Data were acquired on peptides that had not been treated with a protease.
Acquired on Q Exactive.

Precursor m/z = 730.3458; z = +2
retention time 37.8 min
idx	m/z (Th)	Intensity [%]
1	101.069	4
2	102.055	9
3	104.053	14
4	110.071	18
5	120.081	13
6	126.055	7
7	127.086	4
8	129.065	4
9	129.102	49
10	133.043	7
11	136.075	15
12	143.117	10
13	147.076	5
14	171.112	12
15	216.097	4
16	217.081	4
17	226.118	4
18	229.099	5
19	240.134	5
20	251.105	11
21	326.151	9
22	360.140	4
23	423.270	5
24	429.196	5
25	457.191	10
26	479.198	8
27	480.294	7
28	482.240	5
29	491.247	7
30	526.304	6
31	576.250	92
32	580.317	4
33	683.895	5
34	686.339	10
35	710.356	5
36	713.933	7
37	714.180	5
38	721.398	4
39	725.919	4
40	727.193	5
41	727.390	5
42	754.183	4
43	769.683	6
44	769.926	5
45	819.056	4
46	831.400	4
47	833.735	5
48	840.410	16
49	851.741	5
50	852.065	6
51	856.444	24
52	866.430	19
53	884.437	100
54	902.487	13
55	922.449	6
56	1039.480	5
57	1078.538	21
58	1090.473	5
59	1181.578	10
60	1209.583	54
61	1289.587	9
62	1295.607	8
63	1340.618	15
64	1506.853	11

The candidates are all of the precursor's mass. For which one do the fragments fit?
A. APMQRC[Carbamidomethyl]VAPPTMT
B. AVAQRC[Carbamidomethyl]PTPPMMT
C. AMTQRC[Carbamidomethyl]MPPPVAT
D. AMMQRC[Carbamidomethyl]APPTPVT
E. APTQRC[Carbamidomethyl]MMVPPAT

B, AVAQRC[Carbamidomethyl]PTPPMMT. Matched b and y fragment ions: 3 for A, 13 for B, 1 for C, 1 for D and 1 for E.

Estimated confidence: very strong
Ions assigned:
  251.105 y2
  479.198 y4
  576.250 y5
  1090.473 y9
  1289.587 y11
  171.112 b2
  526.304 b5
  686.339 b6
  884.437 b8
  491.247 b9++
  1078.538 b10
  1209.583 b11
  1340.618 b12
  102.055 y1-H2O
  866.430 b8-H2O
  482.240 b9-H2O++
  143.117 a2
  856.444 a8
  229.099 PM internal
  326.151 PPM internal
  360.140 PMM internal
  457.191 PPMM internal
  101.069 imm(Q)
  104.053 imm(M)
  133.043 imm(C(cam))